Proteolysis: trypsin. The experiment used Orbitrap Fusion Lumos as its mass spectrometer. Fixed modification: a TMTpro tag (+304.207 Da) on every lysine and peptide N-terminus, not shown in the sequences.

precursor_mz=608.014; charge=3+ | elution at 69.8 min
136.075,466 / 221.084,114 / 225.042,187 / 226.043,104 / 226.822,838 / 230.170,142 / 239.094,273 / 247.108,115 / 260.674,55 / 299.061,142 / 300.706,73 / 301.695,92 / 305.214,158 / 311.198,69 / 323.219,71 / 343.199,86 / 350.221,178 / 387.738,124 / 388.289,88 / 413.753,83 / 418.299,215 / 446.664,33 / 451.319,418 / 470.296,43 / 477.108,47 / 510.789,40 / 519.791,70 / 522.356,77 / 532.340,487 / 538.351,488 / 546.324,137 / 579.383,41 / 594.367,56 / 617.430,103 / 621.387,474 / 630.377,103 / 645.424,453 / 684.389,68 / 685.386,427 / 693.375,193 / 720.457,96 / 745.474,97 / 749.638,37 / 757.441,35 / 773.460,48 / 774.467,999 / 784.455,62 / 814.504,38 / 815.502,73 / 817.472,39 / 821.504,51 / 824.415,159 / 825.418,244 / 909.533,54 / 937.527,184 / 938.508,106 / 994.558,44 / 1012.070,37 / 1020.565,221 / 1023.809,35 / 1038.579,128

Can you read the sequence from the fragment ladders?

A neutral mass of 1821.020 Da follows from the precursor at m/z 608.014 with charge 3+.

The y ions, taken from the C-terminus, build up from water plus a proton (19.018):
y1 451.319: +432.301 = K(+304.21)
y2 538.351: +87.032 = S
y3 685.386: +147.035 = M(+15.99)
y4 784.455: +99.069 = V
From the last y ion up to MH+: 1037.57 = a gap, not read here

b ladder, read from the N-terminal end, beginning with a proton (1.007):
b1 418.299: +417.292 = L/I with the terminal +304.21
b2 532.340: +114.041 = N
b3 645.424: +113.084 = L/I
b4 774.467: +129.043 = E
b5 937.527: +163.060 = Y
b6 1038.579: +101.052 = T

Matched to LNLEYTVM(ox)SK, 1821.020 Da calc. The ladders do not distinguish L from I.

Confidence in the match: near certain
Peak identities: 774.47 is b4; 538.35 is y2; 532.34 is b2; 621.39 is y3-CH4SO; 136.08 is imm Y; 645.42 is b3; 685.39 is y3; 451.32 is y1; 1020.57 is b6-H2O; 418.30 is b1; 937.53 is b5; 305.21 is tag ion; 1038.58 is b6; 617.43 is a3; 720.46 is y4-CH4SO; 343.20 is y3²⁺; 311.20 is y3-CH4SO²⁺; 784.46 is y4; 260.67 is y2-H2O²⁺; 909.53 is a5; 821.50 is y5-CH4SO; 757.44 is b4-NH3